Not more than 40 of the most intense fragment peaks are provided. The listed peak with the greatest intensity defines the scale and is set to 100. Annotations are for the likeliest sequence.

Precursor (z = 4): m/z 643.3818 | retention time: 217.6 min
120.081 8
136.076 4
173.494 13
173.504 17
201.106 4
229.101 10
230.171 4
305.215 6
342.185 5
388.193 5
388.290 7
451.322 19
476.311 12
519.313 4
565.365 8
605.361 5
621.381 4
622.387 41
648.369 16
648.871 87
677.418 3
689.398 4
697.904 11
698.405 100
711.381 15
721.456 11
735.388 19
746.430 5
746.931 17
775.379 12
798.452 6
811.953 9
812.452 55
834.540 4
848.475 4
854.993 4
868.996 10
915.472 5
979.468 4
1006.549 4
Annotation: {"451.322": "y1+", "565.365": "y2+", "622.387": "y3+", "721.456": "y4+", "834.540": "y5+", "476.311": "b3++", "648.871": "b6++", "698.405": "b7++", "746.931": "b8++", "812.452": "b9++", "868.996": "b10++", "605.361": "y3-NH3+", "689.398": "b7-H2O++", "201.106": "PM-CO internal", "229.101": "PM internal", "342.185": "PMI internal", "305.215": "intact tag"}
Best match: (+304.21)-VK(+304.21)DTEDVPMILVGNK(+304.21), near certain
Formula: C96[13C]21H199N21[15N]6O33S
Error: +0.4 ppm
Cleavages seen: 10 of 14
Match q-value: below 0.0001
Order not fixed by the main ion series: V1-D3, T4-D6

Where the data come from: Material from Mus musculus was analysed. Proteins were digested with trypsin. Fragment spectra were generated by HCD and measured on Orbitrap Fusion.